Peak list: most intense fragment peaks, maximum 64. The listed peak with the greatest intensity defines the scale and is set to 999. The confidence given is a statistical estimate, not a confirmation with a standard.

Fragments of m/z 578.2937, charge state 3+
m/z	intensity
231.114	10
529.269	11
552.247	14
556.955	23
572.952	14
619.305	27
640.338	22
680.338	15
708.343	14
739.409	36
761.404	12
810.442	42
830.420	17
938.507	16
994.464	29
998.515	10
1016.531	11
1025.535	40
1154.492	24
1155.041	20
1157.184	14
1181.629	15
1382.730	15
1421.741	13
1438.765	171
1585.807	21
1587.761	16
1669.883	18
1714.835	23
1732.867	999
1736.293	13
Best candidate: FM[+15.9949]GK[+72.0211]GVSQAVEHINK
Confidence in the match: 0.85
Modified residues: oxidation on M2 and lactylation on K4; Formula: C75H121N21O24S; Intensity explained: 85%; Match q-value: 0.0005
Peaks accounted for:
231.114	10	b2-CH4SO
529.269	11	y14^3+
552.247	14	b4
556.955	23	?
572.952	14	?
619.305	27	?
640.338	22	y5
680.338	15	a6
708.343	14	b6
739.409	36	y6
761.404	12	?
810.442	42	y7
830.420	17	?
938.507	16	y8
994.464	29	b9
998.515	10	?
1016.531	11	?
1025.535	40	y9
1154.492	24	?
1155.041	20	?
1157.184	14	?
1181.629	15	y11
1382.730	15	?
1421.741	13	y13-NH3
1438.765	171	y13
1585.807	21	y14
1587.761	16	?
1669.883	18	?
1714.835	23	?
1732.867	999	parent
1736.293	13	?

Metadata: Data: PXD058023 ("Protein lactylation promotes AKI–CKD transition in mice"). Taxon: Mus musculus. Sample details: material: kidney. The peptides result from digestion with trypsin. Recorded on timsTOF Pro. Where isotope peaks gave a fragment's charge, it was converted to its singly charged m/z.